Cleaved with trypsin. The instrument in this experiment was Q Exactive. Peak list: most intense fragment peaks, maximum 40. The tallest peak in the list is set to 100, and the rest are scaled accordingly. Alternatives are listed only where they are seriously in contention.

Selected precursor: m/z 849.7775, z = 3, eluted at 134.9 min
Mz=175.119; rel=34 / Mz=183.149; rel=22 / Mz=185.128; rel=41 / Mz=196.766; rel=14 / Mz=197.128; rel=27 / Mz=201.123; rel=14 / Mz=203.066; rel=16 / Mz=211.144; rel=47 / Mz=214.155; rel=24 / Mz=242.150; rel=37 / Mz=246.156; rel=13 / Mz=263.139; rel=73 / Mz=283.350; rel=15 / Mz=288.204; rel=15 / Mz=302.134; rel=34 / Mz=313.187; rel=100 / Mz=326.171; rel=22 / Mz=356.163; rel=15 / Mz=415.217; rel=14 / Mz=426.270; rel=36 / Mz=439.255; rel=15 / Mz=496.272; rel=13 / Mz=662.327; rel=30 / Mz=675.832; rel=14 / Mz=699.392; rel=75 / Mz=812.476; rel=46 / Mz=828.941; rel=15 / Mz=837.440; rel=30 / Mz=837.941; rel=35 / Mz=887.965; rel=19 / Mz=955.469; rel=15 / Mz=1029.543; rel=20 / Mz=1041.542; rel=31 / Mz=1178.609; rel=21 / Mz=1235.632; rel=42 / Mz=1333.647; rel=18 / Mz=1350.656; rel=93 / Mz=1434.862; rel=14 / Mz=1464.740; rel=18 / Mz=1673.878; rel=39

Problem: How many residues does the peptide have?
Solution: The peptide has 22 residues.

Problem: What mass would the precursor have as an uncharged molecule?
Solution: 2546.311 Da; that is (m/z − 1.00728) times 3.

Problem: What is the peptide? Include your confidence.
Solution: ALQLMSETPLIDGHNDLPWQLR - 90%

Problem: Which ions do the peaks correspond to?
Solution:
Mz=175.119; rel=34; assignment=y1 / Mz=183.149; rel=22; assignment=int PL-28 / Mz=185.128; rel=41; assignment=b2 / Mz=196.766; rel=14; assignment=none / Mz=197.128; rel=27; assignment=none / Mz=201.123; rel=14; assignment=none / Mz=203.066; rel=16; assignment=none / Mz=211.144; rel=47; assignment=int PL / Mz=214.155; rel=24; assignment=int LQ-28 / Mz=242.150; rel=37; assignment=int LQ / Mz=246.156; rel=13; assignment=none / Mz=263.139; rel=73; assignment=none / Mz=283.350; rel=15; assignment=none / Mz=288.204; rel=15; assignment=y2 / Mz=302.134; rel=34; assignment=none / Mz=313.187; rel=100; assignment=b3 / Mz=326.171; rel=22; assignment=int DLP / Mz=356.163; rel=15; assignment=none / Mz=415.217; rel=14; assignment=none / Mz=426.270; rel=36; assignment=b4 / Mz=439.255; rel=15; assignment=int PLID / Mz=496.272; rel=13; assignment=none / Mz=662.327; rel=30; assignment=none / Mz=675.832; rel=14; assignment=y11(2+) / Mz=699.392; rel=75; assignment=y5 / Mz=812.476; rel=46; assignment=y6 / Mz=828.941; rel=15; assignment=none / Mz=837.440; rel=30; assignment=y14(2+) / Mz=837.941; rel=35; assignment=y14(2+) isotope / Mz=887.965; rel=19; assignment=y15(2+) / Mz=955.469; rel=15; assignment=none / Mz=1029.543; rel=20; assignment=none / Mz=1041.542; rel=31; assignment=y8 / Mz=1178.609; rel=21; assignment=y9 / Mz=1235.632; rel=42; assignment=y10 / Mz=1333.647; rel=18; assignment=none / Mz=1350.656; rel=93; assignment=y11 / Mz=1434.862; rel=14; assignment=none / Mz=1464.740; rel=18; assignment=none / Mz=1673.878; rel=39; assignment=y14

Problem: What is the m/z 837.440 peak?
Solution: m/z 837.440 represents y14(2+), namely the last 14 residues (PLIDGHNDLPWQLR), charge 2+.